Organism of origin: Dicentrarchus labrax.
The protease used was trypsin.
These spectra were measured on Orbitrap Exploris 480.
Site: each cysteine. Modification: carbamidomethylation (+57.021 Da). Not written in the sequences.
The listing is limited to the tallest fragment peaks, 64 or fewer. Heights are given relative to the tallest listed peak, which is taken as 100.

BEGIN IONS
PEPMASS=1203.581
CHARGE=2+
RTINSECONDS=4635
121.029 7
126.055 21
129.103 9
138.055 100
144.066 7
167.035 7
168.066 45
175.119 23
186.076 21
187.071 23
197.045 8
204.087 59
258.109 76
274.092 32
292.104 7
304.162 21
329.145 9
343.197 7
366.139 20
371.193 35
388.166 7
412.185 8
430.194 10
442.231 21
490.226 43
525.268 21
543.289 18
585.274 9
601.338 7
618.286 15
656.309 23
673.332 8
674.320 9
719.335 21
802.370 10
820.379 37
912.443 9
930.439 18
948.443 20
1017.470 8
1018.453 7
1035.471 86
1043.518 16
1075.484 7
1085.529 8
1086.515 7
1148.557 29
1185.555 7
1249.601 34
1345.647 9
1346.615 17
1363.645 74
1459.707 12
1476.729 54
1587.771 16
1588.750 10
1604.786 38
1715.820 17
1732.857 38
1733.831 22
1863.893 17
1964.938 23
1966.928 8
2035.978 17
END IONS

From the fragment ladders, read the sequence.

Precursor record: m/z 1203.581 | charge 2+ | neutral mass 2405.147 Da.

y ladder, starting at 19.018 for water plus a proton, read from the C-terminus:
y1 175.119: +156.101 = R
y2 304.162: +129.043 = E
y? 490.226: +186.064 = a mass that would fit W, or A + D, or E + G
y? 618.286: +128.060 = Q
y? 719.335: +101.049 = T
y? 820.379: +101.044 = T
y? 948.443: +128.064 = Q
y? 1035.471: +87.028 = S
y? 1148.557: +113.086 = L/I
y? 1249.601: +101.044 = T
y? 1363.645: +114.044 = N
y? 1476.729: +113.084 = L/I
y? 1604.786: +128.057 = Q
y? 1732.857: +128.071 = Q
y? 1863.893: +131.036 = M
y? 1964.938: +101.045 = T
y? 2035.978: +71.040 = A
Remainder from the last y ion to MH+: 370.18 = an unresolved gap

Reading the b ions from the N-terminus, with a proton (1.007) as the start:
b? 187.071: +186.064 = a mass that would fit W, or A + D, or E + G
b? 258.109: +71.038 = A
b? 371.193: +113.084 = L/I
b? 442.231: +71.038 = A
b? 674.320: +232.089 = a mass that would fit M + T
b? 802.370: +128.050 = Q
b? 930.439: +128.069 = Q
b? 1043.518: +113.079 = L/I

Reading, N- to C-terminus: {186.064}ALATMQQLNTLSQTTQ{186.064}ER (unresolved stretches are given as masses). L stands for leucine or isoleucine, which have the same mass.

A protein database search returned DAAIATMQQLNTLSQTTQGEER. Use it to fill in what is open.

Gap 186.064 -> DA (186.064)
Gap 186.064 -> GE (186.064)
Whole peptide: calculated 2405.149 Da, measured 2405.147.

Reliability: 0.99
Labelled peaks:
| m/z | ion |
|---|---|
| 1035.471 | y9 |
| 258.109 | b3 |
| 1363.645 | y12 |
| 1476.729 | y13 |
| 490.226 | y4 |
| 1732.857 | y15 |
| 1604.786 | y14 |
| 820.379 | y7 |
| 371.193 | b4 |
| 1249.601 | y11 |
| 1148.557 | y10 |
| 656.309 | b7-H2O |
| 175.119 | y1 |
| 1964.938 | y17 |
| 187.071 | b2 |
| 719.335 | y6 |
| 525.268 | b6-H2O |
| 304.162 | y2 |
| 442.231 | b5 |
| 948.443 | y8 |
| 930.439 | b9 |
| 1715.820 | y15-NH3 |
| 1346.615 | y12-NH3 |
| 1863.893 | y16 |
| 2035.978 | y18 |
| 1043.518 | b10 |
| 1587.771 | y14-NH3 |
| 618.286 | y5 |
| 1459.707 | y13-NH3 |
| 802.370 | b8 |
| 1345.647 | y12-H2O |
| 674.320 | b7 |
| 1017.470 | y9-H2O |
| 1018.453 | y9-NH3 |
| 343.197 | a4 |
| 388.166 | int. MQQ |